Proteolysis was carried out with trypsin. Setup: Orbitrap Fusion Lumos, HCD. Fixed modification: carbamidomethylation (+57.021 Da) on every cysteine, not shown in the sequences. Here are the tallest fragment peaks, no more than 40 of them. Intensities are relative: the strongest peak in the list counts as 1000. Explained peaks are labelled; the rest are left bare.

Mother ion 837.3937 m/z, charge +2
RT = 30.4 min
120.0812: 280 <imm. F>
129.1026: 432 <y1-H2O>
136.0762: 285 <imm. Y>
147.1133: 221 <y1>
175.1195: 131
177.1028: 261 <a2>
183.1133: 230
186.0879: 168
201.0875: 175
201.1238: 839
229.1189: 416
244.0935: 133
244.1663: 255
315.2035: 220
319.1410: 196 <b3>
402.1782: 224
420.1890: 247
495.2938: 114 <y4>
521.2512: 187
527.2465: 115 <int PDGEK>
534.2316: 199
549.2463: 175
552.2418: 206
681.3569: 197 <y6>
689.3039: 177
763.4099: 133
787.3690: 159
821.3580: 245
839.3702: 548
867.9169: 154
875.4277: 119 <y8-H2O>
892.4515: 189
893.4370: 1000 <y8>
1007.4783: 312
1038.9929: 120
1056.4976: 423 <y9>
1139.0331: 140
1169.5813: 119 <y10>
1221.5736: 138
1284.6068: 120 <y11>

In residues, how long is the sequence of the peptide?
It has 15 residues.

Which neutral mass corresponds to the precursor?
In daltons, 1672.773, from (m/z − 1.00728) × 2.

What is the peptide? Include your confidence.
GFNADLYPDGEKGYK
P(correct): 99%

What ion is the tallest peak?
The peak at m/z 893.4370 is assigned to y8, which represents the last 8 residues (PDGEKGYK), charge 1+.

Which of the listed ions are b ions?
b3.

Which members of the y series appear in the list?
y1, y4, y6, y8, y9, y10 and y11.